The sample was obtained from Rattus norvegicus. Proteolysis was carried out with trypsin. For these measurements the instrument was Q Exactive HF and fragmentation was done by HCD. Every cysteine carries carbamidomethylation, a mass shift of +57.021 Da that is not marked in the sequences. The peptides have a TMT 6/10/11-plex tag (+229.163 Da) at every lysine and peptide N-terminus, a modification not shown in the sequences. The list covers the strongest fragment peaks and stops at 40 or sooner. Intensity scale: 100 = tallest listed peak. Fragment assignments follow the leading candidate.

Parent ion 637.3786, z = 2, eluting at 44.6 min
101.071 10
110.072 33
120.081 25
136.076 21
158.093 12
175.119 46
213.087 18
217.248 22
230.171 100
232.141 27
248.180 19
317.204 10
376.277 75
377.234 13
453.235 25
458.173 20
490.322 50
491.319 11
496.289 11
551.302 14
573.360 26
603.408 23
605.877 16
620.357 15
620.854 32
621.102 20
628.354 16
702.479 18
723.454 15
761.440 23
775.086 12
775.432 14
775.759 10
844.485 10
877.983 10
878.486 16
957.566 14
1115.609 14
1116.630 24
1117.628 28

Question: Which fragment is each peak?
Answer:
175.12 y1
723.45 y6
317.20 b1
551.30 b3
761.44 b5
158.09 y1-NH3
496.29 y4-NH3
101.07 imm Q
120.08 imm F
230.17 whole tag

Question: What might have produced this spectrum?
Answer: SSFPLPQLR
Probability: 99%

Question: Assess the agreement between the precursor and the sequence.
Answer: Computed m/z 637.3769, giving +2.6 ppm error.